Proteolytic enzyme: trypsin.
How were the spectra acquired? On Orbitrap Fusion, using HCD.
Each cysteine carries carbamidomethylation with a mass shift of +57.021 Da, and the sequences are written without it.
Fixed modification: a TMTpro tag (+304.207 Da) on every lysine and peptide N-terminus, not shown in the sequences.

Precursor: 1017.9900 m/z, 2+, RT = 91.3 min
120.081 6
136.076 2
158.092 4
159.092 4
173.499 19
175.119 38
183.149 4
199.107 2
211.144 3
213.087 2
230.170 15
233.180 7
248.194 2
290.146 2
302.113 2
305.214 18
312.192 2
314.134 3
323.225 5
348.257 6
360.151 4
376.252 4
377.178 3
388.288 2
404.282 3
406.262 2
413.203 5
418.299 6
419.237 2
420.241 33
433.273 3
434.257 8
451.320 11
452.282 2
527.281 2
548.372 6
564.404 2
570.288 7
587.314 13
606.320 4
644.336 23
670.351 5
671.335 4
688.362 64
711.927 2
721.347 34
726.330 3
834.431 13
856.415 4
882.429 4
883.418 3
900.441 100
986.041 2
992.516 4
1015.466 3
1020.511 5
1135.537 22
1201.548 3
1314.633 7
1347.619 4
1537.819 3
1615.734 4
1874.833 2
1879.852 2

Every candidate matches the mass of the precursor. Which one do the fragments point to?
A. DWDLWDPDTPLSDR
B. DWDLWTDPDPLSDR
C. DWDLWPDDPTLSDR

The answer is DWDLWDPDTPLSDR, option A. Count of matched b and y ions: 17 for A, 13 for B and 14 for C.

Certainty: secure, 99%
Peak assignments:
158.09,y1-NH3
159.09,imm(W)
175.12,y1
183.15,PL-CO internal
199.11,TP internal
211.14,PL internal
213.09,DP internal
290.15,y2
302.11,WD internal
305.21,whole tag
312.19,TPL internal
314.13,PDT internal
360.15,y3-NH3
377.18,y3
413.20,PLSD internal
420.24,b1
570.29,y5-NH3
587.31,y5
606.32,b2
670.35,y6-H2O
671.34,y6-NH3
688.36,y6
721.35,b3
834.43,b4
882.43,y8-H2O
883.42,y8-NH3
900.44,y8
992.52,a5
1015.47,y9
1020.51,b5
1135.54,b6
1201.55,y10
1314.63,y11
1347.62,b8
1615.73,y13